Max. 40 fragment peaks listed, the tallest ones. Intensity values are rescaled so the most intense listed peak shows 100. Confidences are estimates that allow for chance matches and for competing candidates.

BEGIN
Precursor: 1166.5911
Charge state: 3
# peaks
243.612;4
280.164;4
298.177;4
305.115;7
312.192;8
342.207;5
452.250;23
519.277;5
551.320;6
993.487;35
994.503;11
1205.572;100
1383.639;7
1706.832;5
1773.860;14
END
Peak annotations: 280.16 is int. PTV-H2O, 298.18 is int. PTV, 312.19 is int. IPT, 342.21 is b3, 519.28 is y5, 993.49 is y9, 1205.57 is y11, 1706.83 is b16-H2O, 1773.86 is y17
Top hit: DIIPTVTWGTSPEDVIPITGTVPDPETFATEAK (60%)

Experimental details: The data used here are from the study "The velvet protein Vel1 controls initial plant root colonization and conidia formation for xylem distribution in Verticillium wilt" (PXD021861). Taxonomy: Verticillium dahliae JR2. The sample: strain: JR2; material: mycelium; medium: potato dextrose medium; time: 72 h growth; extract: GFP-Trap affinity pull-down. Digestion enzyme: trypsin. Mass spectrometer: Q Exactive HF. Note that fragments of known charge are reported as if singly charged.